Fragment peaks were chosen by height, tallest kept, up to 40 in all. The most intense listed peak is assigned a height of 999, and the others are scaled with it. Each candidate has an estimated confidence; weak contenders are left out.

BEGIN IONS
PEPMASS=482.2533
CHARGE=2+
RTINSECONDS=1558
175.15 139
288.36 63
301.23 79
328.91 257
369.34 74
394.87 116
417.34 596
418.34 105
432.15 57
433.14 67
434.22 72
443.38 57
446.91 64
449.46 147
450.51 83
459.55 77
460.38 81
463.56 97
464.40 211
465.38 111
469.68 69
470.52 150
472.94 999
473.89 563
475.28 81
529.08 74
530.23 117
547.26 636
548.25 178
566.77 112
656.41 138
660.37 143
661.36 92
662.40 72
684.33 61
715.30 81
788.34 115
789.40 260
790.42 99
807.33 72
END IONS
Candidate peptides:
1. RFQDIER, 98%
PTMs: none | Elemental formula: C41H66N14O13 | Monoisotopic mass: 962.4934 Da | Matched intensity: 50% | Observed mass: 962.492 Da | Order not shown by the fragments: F2-Q3, I5-E6
Assigned peaks:
m/z 175.15: y1+
m/z 417.34: y3+
m/z 807.33: y6+
m/z 432.15: b3+
m/z 547.26: b4+
m/z 789.40: b6+
m/z 530.23: b4-NH3+
m/z 660.37: y5+ or b5+
m/z 472.94: precursor-H2O++
m/z 418.34: y3+ 13C
m/z 548.25: b4+ 13C

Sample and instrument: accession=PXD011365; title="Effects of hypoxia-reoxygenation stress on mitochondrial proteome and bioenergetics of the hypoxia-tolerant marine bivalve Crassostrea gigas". Sample source (organism): Magallana gigas. Recorded for this sample: material: gill mitochondria; extract: phosphoprotein-enriched mitochondrial proteins. The enzyme used for digestion was trypsin. Fragmented using CID. Fragment tolerance: 0.5 m/z.